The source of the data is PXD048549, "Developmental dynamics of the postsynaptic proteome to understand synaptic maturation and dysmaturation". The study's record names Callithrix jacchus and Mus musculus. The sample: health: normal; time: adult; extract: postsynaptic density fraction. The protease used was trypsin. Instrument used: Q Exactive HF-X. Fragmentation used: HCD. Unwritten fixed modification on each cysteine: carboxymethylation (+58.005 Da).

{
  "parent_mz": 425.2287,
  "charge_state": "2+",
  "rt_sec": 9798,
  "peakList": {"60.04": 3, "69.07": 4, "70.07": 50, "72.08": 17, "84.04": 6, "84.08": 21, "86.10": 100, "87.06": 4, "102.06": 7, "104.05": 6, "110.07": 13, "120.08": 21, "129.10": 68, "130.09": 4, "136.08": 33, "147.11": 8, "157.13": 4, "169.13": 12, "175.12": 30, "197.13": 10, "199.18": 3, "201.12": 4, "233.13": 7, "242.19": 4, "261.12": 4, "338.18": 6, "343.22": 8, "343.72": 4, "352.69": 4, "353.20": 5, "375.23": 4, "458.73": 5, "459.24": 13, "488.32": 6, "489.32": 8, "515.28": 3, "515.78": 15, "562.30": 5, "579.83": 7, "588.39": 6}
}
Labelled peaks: 175.12 y1 +R, 562.30 y4 +CLL, 60.04 a1, 86.10 Imm-L/I
Candidate sequences:
1. SSICLLR (confidence 45%)
2. LSCLSIR (confidence 5%)
3. something else (confidence 50%)
The fragments do not clearly separate these candidates.
Precursor neutral mass: 848.443 Da